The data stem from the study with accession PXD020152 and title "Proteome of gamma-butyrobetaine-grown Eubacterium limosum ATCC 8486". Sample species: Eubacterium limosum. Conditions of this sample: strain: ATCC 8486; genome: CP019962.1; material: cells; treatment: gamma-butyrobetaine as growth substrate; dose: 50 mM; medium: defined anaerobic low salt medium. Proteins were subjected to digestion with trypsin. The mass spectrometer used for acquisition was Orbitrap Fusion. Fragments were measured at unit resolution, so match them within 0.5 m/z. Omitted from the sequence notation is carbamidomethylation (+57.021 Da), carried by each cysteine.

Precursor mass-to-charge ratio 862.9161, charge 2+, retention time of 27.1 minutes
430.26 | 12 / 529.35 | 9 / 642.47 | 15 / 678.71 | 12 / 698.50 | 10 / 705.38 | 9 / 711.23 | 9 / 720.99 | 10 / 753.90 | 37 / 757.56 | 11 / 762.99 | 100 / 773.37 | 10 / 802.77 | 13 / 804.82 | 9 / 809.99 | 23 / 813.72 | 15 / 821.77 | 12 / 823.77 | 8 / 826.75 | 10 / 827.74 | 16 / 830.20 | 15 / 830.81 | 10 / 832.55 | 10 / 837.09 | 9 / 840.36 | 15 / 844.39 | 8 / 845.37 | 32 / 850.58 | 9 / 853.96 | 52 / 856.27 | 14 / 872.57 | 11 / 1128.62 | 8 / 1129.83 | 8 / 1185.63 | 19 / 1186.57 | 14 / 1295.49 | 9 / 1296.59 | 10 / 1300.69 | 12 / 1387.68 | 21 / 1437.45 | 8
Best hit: AEHSDGNEQDLVAALR 99%
Intensity explained: 53% | Order not fixed by the main ion series: A1-E2, A13-R16
Labelled peaks:
430.26 | 12 y4 / 529.35 | 9 y5 / 642.47 | 15 y6 / 678.71 | 12 none / 698.50 | 10 none / 705.38 | 9 none / 711.23 | 9 b7 / 720.99 | 10 none / 753.90 | 37 y14-H2O++ / 757.56 | 11 y7 / 762.99 | 100 y14++ / 773.37 | 10 none / 802.77 | 13 none / 804.82 | 9 none / 809.99 | 23 none / 813.72 | 15 none / 821.77 | 12 none / 823.77 | 8 none / 826.75 | 10 none / 827.74 | 16 none / 830.20 | 15 none / 830.81 | 10 none / 832.55 | 10 none / 837.09 | 9 none / 840.36 | 15 b8 / 844.39 | 8 none / 845.37 | 32 none / 850.58 | 9 none / 853.96 | 52 prec-H2O++ / 856.27 | 14 none / 872.57 | 11 none / 1128.62 | 8 y10 / 1129.83 | 8 none / 1185.63 | 19 y11 / 1186.57 | 14 y11 iso1 / 1295.49 | 9 b12 / 1296.59 | 10 none / 1300.69 | 12 y12 / 1387.68 | 21 y13 / 1437.45 | 8 none